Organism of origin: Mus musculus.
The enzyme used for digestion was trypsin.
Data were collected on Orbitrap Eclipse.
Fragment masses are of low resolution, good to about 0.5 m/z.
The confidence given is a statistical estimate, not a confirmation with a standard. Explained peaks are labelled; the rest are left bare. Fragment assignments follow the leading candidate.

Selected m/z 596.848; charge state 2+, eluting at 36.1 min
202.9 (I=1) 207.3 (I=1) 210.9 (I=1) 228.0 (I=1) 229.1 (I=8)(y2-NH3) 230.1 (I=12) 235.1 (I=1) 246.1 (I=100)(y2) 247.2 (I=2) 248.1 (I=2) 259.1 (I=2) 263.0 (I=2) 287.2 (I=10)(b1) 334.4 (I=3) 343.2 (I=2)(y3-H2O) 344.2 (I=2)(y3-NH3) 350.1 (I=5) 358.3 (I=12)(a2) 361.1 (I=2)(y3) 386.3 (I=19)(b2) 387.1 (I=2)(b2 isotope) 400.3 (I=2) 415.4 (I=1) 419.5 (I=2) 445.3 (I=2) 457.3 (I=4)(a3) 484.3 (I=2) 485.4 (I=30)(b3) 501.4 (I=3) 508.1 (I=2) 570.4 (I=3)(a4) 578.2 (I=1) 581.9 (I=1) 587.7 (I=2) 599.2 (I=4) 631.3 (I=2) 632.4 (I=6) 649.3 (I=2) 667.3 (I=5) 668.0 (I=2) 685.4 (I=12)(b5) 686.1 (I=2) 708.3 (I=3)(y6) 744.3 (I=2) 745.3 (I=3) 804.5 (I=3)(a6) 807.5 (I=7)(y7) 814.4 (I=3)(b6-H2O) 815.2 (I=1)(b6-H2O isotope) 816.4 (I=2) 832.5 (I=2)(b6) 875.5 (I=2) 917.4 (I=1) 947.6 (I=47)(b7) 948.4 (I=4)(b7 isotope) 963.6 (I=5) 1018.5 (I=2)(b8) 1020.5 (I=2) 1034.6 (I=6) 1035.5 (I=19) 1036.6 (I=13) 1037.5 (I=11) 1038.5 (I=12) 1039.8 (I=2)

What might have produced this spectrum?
{"[+229.1629]-GVVISFDAR": "99%"}

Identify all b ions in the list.
b1, b2, b3, b5, b6, b7 and b8.

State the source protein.
Phosphopentomutase (Pgm2, Q7TSV4), residues 108 to 116.